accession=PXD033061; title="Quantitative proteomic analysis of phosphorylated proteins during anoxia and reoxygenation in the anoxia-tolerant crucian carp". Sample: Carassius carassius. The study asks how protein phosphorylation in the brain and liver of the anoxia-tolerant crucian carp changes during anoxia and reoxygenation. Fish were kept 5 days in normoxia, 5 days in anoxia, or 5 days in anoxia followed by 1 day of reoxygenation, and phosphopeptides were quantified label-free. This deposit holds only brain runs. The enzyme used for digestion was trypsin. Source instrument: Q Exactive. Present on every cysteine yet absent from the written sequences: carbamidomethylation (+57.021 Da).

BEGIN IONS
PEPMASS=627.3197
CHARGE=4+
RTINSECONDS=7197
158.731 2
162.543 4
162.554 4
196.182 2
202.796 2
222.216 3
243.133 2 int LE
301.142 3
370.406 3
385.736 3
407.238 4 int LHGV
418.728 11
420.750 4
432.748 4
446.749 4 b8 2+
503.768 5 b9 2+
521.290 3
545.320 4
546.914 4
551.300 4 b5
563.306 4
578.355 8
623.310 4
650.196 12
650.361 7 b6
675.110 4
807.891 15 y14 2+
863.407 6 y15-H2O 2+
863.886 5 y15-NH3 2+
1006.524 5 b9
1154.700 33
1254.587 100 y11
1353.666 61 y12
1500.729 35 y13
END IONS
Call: DKLHGVLENFVSEADRDSFSLK
Estimated confidence: 90%
PTMs: none
Calculated monoisotopic mass: 2505.2500 Da
Error: -0.1 ppm
Intensity explained: 68%
Cleavages seen: 6 of 21
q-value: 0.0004
Measured neutral mass: 2505.250 Da
Stretches of unproven order: D1-G5, L7-E8, S12-K22